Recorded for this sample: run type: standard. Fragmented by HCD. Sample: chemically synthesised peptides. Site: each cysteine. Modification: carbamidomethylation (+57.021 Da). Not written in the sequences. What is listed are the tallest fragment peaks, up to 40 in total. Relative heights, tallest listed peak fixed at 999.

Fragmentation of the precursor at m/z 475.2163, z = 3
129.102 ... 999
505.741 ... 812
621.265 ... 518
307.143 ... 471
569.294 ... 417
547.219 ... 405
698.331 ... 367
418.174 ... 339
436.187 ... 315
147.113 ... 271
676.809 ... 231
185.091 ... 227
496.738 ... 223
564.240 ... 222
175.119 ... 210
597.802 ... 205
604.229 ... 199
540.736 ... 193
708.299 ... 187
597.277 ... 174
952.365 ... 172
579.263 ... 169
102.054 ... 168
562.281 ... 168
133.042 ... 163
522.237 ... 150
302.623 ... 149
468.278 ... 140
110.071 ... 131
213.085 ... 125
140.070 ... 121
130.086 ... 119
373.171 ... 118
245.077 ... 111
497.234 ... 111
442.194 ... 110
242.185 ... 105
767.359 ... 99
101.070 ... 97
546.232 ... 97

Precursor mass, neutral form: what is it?
1422.627 Da, i.e. (m/z − 1.00728) × 3.

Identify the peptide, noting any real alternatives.
ETLKDESGQECK
Estimated confidence: almost certain
Other possibilities: n/a

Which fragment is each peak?
Q immonium: 101.070
a1: 102.054
y1-18: 129.102
y1-17: 130.086
C(cam) immonium: 133.042
y1: 147.113
b2-18: 213.085
internal LK: 242.185
internal DE: 245.077
y5-17^2: 302.623
y2: 307.143
internal KDE: 373.171
y3-18: 418.174
y3: 436.187
y9^2: 540.736
y4-18: 546.232
y4-17: 547.219
y4: 564.240
b5-18: 569.294
y10^2: 597.277
y5: 621.265
b6-18: 698.331
y6: 708.299
y8: 952.365

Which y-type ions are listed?
y1, y2, y3, y4, y5, y6, y8, y9 and y10.